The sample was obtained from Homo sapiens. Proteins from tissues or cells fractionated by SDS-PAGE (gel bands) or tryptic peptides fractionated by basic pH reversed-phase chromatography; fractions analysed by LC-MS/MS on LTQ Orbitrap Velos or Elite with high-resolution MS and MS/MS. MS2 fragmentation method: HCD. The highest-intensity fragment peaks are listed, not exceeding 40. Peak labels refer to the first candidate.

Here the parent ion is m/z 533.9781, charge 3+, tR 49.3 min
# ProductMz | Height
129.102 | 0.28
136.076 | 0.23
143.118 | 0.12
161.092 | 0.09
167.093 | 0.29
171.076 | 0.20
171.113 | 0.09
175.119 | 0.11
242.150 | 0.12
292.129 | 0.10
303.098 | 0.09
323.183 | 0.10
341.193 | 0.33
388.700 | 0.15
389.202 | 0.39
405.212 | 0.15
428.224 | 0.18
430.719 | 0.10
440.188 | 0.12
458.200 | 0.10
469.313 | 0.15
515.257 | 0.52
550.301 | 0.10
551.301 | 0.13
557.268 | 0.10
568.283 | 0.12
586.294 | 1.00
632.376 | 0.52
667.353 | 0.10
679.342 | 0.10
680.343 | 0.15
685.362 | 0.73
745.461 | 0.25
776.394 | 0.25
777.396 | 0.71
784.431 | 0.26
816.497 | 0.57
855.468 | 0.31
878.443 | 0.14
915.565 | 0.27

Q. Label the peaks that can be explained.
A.
- 136.076: Y immonium
- 143.118: internal AV-CO
- 171.113: internal AV
- 242.150: internal IQ
- 292.129: internal QY
- 323.183: y3-H2O
- 341.193: y3
- 405.212: internal IQY
- 428.224: y4
- 469.313: b4
- 515.257: y5
- 568.283: y6-H2O
- 586.294: y6
- 632.376: b5
- 667.353: y7-H2O
- 685.362: y7
- 745.461: b6
- 784.431: y8
- 816.497: b7
- 855.468: y9
- 915.565: b8

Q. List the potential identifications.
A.
- KVIQYLAVVASSHKG, 99%

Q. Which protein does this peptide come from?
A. Myosin-11 (MYH11, P35749), residues 190 to 204.

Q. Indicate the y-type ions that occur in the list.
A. y3, y4, y5, y6, y7, y8 and y9.

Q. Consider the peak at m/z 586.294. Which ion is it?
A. m/z 586.294 is assigned as y6, that is, the last 6 residues (ASSHKG), charge 1+.